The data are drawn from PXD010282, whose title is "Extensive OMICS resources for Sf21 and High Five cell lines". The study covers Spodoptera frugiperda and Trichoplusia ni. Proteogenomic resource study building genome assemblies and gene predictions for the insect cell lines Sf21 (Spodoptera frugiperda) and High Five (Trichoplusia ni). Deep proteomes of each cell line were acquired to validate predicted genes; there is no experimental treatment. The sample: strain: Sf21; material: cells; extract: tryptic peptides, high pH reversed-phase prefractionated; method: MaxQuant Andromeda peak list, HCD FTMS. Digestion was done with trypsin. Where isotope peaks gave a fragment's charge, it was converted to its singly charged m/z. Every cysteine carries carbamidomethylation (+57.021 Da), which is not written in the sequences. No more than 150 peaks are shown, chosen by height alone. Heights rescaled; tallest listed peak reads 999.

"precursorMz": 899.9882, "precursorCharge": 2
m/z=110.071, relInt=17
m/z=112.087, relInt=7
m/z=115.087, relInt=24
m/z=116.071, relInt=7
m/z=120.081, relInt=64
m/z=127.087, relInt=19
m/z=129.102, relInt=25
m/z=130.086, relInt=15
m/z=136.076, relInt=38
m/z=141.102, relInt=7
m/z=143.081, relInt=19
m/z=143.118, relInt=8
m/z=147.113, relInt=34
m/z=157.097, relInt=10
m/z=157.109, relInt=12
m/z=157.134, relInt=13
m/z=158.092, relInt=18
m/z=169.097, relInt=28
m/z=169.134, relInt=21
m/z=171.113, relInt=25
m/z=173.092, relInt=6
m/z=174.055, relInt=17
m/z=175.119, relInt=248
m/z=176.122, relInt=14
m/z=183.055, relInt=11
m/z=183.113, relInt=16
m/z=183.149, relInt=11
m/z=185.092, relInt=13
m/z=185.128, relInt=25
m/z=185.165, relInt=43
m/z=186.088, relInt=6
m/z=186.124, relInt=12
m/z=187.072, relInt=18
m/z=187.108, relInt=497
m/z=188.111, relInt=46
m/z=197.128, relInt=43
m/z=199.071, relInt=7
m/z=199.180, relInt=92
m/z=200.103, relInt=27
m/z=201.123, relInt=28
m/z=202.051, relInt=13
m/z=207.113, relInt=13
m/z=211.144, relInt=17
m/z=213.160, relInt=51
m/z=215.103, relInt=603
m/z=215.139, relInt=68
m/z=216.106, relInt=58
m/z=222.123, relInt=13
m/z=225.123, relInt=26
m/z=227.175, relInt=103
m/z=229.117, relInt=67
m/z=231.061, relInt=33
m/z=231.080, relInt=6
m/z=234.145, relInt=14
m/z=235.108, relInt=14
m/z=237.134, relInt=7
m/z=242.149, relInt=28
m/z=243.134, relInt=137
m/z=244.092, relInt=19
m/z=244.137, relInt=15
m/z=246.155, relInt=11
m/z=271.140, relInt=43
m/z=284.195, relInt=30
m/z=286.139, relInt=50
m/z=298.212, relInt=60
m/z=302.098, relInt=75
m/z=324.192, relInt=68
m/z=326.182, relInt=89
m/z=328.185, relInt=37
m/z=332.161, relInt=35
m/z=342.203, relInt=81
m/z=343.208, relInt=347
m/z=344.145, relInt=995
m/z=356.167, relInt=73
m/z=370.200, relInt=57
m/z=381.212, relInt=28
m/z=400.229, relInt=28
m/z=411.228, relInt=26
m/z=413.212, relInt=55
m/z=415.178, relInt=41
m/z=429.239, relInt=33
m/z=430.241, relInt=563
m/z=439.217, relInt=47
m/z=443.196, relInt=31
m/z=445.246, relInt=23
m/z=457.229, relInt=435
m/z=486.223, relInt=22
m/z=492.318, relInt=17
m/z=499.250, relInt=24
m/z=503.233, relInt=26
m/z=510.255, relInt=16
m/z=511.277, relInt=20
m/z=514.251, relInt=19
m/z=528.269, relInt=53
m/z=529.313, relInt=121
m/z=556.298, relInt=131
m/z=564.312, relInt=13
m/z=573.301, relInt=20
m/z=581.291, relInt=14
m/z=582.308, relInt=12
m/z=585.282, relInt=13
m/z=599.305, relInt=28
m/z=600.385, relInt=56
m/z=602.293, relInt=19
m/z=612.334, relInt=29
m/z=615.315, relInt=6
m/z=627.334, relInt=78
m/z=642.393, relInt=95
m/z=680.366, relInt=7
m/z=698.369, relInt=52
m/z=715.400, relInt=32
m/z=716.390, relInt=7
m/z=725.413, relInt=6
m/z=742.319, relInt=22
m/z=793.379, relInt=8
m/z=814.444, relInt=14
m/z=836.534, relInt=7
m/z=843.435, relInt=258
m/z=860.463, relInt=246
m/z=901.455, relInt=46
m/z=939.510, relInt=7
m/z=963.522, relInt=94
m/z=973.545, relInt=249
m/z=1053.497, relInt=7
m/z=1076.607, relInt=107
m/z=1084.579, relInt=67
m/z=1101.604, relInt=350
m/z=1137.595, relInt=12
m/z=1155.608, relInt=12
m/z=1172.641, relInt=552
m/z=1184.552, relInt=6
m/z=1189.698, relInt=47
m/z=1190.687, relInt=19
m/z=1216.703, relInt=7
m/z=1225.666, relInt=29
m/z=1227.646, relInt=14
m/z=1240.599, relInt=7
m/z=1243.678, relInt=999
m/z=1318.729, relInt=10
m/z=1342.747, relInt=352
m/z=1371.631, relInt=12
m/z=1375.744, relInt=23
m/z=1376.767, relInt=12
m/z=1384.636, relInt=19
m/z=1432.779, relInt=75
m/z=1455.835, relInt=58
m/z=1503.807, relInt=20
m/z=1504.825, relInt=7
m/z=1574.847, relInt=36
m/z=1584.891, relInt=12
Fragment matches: 175.119 y1 +R | 246.155 y2 +A | 343.208 y3 +P | 430.241 y4 +S | 529.313 y5 +V | 642.393 y6 +L | 860.463 y7 +W[Dioxidation] | 973.545 y8 +L | 1101.604 y9 +Q | 1172.641 y10 +A | 1243.678 y11 +A | 1342.747 y12 +V | 1455.835 y13 +L | 215.103 b2 +DV | 344.145 b3 +E | 457.229 b4 +L | 556.298 b5 +V | 627.334 b6 +A | 698.369 b7 +A | 939.510 b9 +QL | 157.109 y1-H2O | 158.092 y1-NH3 | 326.182 y3-NH3 | 413.212 y4-NH3 | 843.435 y7-NH3 | 1084.579 y9-NH3 | 1155.608 y10-NH3 | 1225.666 y11-H2O | 439.217 b4-H2O | 680.366 b7-H2O | 187.108 a2 | 115.087 internal AA-CO | 141.102 internal PA-CO | 143.081 internal AA | 143.118 internal VA-CO | 157.097 internal SP-CO | 169.097 internal PA | 171.113 internal VA | 185.092 internal SP | 185.165 internal LV-CO | 200.103 internal AQ | 201.123 internal VE-CO | 213.160 internal LV | 215.139 internal EL-CO | 225.123 internal EL-H2O | 229.117 internal VE | 242.149 internal QL | 243.134 internal EL | 271.140 internal AAQ | 284.195 internal LVA | 324.192 internal VEL-H2O | 332.161 internal LW[Dioxidation] | 342.203 internal VEL | 445.246 internal LW[Dioxidation]L | 573.301 internal QLW[Dioxidation]L | 112.087 Imm-R-NH3 | 176.122 y1 isotope | 188.111 a2 isotope | 216.106 b2 isotope | 244.137 internal EL isotope
Sequence: DVELVAAQLW[Dioxidation]LVSPAR, probability 0.90
Formula: C81H131N21O25
Mass error: -0.4 ppm
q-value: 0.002